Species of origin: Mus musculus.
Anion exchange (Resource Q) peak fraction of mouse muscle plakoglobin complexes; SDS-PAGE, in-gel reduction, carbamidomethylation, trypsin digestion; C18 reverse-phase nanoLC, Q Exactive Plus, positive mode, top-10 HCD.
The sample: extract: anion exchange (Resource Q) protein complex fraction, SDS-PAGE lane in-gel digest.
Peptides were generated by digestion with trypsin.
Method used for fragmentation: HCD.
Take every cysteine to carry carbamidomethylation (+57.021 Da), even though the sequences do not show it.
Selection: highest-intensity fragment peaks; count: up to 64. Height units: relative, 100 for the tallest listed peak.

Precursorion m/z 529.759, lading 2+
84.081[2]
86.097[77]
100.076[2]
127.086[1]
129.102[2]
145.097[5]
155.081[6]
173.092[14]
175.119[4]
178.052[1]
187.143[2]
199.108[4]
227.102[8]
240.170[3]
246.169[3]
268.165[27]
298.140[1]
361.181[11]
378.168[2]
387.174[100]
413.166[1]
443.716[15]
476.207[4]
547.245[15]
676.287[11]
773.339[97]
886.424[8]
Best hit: ATLPEADGER
Match confidence: confident
PTMs: none
Theoretical neutral mass: 1057.5040 Da
Protein: Alpha-actinin-2 (Actn2, Q9JI91)
Location: 563-572
Protein's organism: Mus musculus
Identified fragments: 86.097 [imm(L/I)]; 145.097 [a2]; 155.081 [b2-H2O]; 173.092 [b2]; 175.119 [y1]; 199.108 [internal-PE-CO]; 227.102 [internal-PE]; 268.165 [b3-H2O]; 298.140 [internal-PEA]; 361.181 [y3]; 378.168 [y7-H2O^2]; 387.174 [y7^2]; 413.166 [internal-PEAD]; 443.716 [y8^2]; 476.207 [y4]; 547.245 [y5]; 676.287 [y6]; 773.339 [y7]; 886.424 [y8]